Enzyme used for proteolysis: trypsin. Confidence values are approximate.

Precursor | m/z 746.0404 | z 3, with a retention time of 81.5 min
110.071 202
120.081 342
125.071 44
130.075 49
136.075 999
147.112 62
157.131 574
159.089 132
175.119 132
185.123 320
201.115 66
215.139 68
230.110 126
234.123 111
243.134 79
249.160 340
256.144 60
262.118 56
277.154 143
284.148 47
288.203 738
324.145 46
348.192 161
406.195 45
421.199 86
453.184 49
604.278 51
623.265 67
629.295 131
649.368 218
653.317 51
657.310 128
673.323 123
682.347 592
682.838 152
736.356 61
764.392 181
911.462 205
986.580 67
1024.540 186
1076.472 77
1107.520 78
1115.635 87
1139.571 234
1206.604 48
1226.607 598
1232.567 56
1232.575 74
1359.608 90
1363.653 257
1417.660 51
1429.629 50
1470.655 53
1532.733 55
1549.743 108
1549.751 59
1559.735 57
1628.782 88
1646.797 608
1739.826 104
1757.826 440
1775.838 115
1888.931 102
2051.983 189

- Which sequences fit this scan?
  ALYIEPWHSDIFDFVDIR 0.99

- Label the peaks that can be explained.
  imm(H) 110.071, imm(F) 120.081, imm(Y) 136.075, a2 157.131, y1 175.119, internal IE-CO 215.139, internal IE 243.134, internal LY-CO 249.160, internal LY 277.154, y2 288.203, internal WH 324.145, b3 348.192, internal YIE 406.195, internal PWH 421.199, y5 649.368, y6 764.392, y7 911.462, y8 1024.540, y9 1139.571, y10 1226.607, y11 1363.653, y12 1549.743, y13-H2O 1628.782, y13 1646.797, y14-H2O 1757.826, y14 1775.838, y15 1888.931, y16 2051.983

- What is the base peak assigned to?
  m/z 136.075 is assigned as imm(Y), that is, the immonium ion of tyrosine.

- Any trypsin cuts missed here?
  No, none.

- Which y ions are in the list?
  y1, y2, y5, y6, y7, y8, y9, y10, y11, y12, y13, y14, y15 and y16.

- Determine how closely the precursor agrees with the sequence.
  The error is -0.3 ppm relative to the theoretical m/z of 746.0406.